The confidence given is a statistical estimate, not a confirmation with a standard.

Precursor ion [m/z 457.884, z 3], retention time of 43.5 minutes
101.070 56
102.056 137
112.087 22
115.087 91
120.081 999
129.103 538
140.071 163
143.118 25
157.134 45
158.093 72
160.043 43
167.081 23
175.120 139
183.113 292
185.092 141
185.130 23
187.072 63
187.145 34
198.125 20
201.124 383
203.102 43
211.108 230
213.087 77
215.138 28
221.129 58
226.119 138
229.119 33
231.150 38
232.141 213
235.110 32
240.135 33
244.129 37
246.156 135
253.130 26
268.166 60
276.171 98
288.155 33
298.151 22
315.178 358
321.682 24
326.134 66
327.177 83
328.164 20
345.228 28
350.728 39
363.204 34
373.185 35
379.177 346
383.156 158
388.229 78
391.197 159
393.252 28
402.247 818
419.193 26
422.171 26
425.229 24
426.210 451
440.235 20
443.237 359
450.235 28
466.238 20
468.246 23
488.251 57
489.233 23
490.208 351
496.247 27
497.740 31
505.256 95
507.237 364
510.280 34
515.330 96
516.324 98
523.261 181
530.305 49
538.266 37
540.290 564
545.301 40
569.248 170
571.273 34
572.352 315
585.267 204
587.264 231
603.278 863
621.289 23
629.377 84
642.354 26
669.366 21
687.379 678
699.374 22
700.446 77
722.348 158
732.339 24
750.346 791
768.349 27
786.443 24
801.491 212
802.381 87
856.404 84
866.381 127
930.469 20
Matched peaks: immonium Q = 101.070, a1 = 102.056, immonium R-NH3 = 112.087, immonium F = 120.081, y1-NH3 = 158.093, y1 = 175.120, a2 = 203.102, b2-H2O = 213.087, y2 = 232.141, y3-CH4SO = 315.178, int(FPQ) = 373.185, y3 = 379.177, int(FKD) = 391.197, y4-CH4SO = 443.237, b4-H2O = 488.251, b4-NH3 = 489.233, y4-NH3 = 490.208, y8²⁺ = 497.740, y4 = 507.237, int(FKDF) = 538.266, y5-CH4SO = 540.290, y9²⁺ = 571.273, y5-NH3 = 587.264, b5-H2O = 603.278, b5 = 621.289, b6-H2O = 750.346, b6 = 768.349, y7-CH4SO = 802.381, y7 = 866.381
Top candidate: ETFKDFPQM[+15.9949]GR, 99%
Mods: oxidation on M9
Explained intensity: 47%
Backbone bonds with an ion: 9 of 10
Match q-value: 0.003
Neutral mass: 1370.630 Da
Order taken from the database: E1-T2

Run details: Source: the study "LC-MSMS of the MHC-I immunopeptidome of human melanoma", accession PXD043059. The sample under study is from Homo sapiens. Sample details: extract: MHC class I immunoprecipitated peptides. Was there a digestion step? No, the peptides were measured without protease treatment. Tandem mass spectra were obtained on orbitrap.